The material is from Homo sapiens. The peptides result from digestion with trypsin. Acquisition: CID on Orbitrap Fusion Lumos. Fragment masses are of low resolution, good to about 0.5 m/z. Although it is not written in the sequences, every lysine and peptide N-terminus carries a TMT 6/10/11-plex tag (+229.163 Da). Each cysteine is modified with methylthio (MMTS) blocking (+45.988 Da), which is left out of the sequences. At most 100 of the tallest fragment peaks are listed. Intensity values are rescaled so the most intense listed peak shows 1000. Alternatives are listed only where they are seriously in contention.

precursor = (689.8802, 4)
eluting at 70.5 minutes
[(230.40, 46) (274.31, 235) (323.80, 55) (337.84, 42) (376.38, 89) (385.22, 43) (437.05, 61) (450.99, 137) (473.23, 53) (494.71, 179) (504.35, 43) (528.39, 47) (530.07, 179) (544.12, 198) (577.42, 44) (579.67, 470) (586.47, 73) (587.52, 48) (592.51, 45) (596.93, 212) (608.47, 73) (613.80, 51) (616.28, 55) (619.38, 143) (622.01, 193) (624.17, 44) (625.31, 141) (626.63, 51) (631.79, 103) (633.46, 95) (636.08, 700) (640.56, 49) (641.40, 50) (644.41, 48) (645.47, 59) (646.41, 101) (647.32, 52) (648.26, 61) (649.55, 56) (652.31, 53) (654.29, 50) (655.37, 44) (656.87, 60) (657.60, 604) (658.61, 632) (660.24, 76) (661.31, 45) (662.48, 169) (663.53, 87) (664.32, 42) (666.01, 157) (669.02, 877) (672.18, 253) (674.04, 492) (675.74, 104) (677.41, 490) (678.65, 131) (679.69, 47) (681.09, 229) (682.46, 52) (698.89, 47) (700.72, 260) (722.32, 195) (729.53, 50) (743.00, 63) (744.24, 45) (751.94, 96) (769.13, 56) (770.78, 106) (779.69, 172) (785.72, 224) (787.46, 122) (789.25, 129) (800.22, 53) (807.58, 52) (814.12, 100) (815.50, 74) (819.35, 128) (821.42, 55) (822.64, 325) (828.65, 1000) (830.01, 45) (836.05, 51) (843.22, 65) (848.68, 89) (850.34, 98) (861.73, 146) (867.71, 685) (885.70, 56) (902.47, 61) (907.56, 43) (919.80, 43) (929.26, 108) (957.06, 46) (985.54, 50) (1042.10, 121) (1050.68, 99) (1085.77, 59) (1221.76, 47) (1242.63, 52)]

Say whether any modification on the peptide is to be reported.
Modifications to report: none.

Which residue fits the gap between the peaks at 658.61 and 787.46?
The separation is 128.85, consistent with glutamate (E) at residue mass 129.04.

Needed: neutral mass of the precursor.
The value is 2755.492 Da, the product of (m/z − 1.00728) and 4.

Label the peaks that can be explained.
828.65 b18(3+), 636.08 b8(2+), 658.61 y6, 657.60 b13(3+) or b2-NH3, 579.67 b7(2+), 700.72 b14(3+), 274.31 y2, 785.72 b10(2+) or b17(3+), 544.12 b6(2+), 494.71 b5(2+), 530.07 y9(2+), 861.73 b19(3+), 619.38 b12(3+), 450.99 b4(2+), 787.46 y7, 1042.10 y18(2+), 929.26 y16(2+), 850.34 b11(2+), 902.47 y8, 1085.77 y19(2+), 836.05 y14(2+), 504.35 y4

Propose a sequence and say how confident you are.
#1 KSPESVALIWERDEPGTEVR, high